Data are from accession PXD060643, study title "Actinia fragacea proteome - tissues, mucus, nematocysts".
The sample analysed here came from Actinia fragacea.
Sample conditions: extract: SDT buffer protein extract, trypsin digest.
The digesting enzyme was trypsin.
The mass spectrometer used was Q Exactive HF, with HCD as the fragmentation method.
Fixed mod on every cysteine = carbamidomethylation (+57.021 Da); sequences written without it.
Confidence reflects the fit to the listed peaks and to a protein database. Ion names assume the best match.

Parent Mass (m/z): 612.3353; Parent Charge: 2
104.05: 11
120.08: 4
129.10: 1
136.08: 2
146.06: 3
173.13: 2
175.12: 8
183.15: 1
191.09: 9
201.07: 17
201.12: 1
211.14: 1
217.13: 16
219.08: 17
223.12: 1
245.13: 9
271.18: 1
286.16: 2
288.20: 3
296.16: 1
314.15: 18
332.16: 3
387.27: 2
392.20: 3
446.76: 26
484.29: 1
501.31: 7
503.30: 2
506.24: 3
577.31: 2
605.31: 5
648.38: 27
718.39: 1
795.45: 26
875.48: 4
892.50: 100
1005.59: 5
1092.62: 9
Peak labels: 104.05 [imm M], 120.08 [imm F], 173.13 [internal-SL-CO], 175.12 [y1], 183.15 [internal-LP-CO], 191.09 [a2], 201.07 [b2-H2O], 201.12 [internal-SL], 211.14 [internal-LP], 217.13 [internal-PF-CO], 219.08 [b2], 245.13 [internal-PF], 271.18 [y2-NH3], 288.20 [y2], 314.15 [b3-H2O], 332.16 [b3], 387.27 [y3], 392.20 [internal-PFF], 446.76 [y7++], 484.29 [y4-NH3], 501.31 [y4], 503.30 [y8++], 506.24 [internal-PFFN], 605.31 [internal-PFFNV], 648.38 [y5], 718.39 [internal-PFFNVI], 795.45 [y6], 875.48 [y7-NH3], 892.50 [y7], 1005.59 [y8], 1092.62 [y9]
Interpretation: MSLPFFNVIR, 0.99
PTMs: none
Elemental formula: C58H90N14O13S
Calculated mass: 1222.6533 Da
Matched intensity: 97%
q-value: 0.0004
Neutral mass: 1222.656 Da
Residues the ladder does not order: none